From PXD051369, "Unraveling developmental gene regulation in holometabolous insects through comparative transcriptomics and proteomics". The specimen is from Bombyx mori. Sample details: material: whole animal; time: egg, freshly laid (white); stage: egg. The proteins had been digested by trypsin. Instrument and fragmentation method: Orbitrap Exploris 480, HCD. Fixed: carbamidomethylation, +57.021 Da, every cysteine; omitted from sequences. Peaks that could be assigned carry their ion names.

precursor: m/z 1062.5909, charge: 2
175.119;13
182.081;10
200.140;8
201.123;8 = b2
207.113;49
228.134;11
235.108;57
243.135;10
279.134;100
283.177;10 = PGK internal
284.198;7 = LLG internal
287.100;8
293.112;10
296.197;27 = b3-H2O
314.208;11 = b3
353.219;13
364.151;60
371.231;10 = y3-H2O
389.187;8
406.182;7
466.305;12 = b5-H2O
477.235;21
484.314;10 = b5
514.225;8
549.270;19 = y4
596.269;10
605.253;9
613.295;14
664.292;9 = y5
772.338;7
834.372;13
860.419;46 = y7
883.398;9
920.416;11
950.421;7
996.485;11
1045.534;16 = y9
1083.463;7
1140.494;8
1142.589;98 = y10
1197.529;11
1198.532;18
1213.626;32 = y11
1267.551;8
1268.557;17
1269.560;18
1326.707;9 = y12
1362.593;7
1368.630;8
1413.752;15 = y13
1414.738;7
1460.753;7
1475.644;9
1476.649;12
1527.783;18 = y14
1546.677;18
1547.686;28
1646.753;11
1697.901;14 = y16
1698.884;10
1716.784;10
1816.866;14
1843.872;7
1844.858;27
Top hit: ISLLGLNSLAPGKPVDCEIK
Chance of being right: 0.99
Modifications: only the fixed ones
Theoretical neutral mass: 2123.1660 Da
Matched intensity: 33%
Bond coverage: 13 of 19
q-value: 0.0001
Taxon: Bombyx mori
Measured neutral mass: 2123.167 Da
Residues the ladder does not order: I1-S2, G12-K13, P14-V15, C17-K20